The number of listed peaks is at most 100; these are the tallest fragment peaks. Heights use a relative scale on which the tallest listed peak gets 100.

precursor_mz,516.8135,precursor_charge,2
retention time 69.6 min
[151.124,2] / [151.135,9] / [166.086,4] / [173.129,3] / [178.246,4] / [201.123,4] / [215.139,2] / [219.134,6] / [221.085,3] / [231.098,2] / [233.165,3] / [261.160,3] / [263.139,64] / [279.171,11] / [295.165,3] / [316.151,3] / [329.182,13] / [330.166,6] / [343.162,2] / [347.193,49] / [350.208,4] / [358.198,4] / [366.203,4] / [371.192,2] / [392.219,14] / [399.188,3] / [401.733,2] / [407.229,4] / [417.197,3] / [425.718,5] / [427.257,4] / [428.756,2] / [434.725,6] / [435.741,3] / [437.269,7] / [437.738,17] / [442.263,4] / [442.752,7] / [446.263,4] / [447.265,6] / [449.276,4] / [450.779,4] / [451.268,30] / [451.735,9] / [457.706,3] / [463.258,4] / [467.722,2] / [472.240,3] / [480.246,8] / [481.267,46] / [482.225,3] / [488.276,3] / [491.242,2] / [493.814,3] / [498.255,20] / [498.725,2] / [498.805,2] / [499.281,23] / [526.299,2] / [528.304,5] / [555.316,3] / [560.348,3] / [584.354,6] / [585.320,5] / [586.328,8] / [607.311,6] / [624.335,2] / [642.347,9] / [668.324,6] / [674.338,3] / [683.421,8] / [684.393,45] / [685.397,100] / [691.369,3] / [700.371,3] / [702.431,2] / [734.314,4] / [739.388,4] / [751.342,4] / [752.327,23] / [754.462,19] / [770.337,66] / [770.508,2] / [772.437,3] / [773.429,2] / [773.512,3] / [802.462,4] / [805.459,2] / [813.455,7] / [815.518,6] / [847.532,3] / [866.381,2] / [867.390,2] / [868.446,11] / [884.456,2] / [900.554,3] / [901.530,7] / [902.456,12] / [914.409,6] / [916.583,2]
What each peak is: 166.086 y1 +F; 279.171 y2 +L; 449.276 y4 +LG; 201.123 b2 +SL; 584.354 b5 +RLN; 754.462 b7 +LG; 261.160 y2-H2O; 173.129 a2
Likeliest peptide: SLRLNLGLF
Posterior probability: 0.45
Other possibilities: TRLNVVAFL (prob. 0.10)
More than one sequence is compatible with the scan.
Measured neutral mass: 1031.612 Da

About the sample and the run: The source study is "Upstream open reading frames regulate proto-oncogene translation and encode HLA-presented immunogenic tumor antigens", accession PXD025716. Sample species: Homo sapiens. Conditions of this sample: material: CD34-enriched hematopoietic progenitor cells from mobilized blood; clinical group: benign (no hematological malignancy); extract: HLA class I peptides (W6/32 immunoaffinity); method: nano-LC-MS/MS, Orbitrap Fusion Lumos, CID, positive. Was there a digestion step? No, the peptides were measured without protease treatment. Ions fragmented via CID.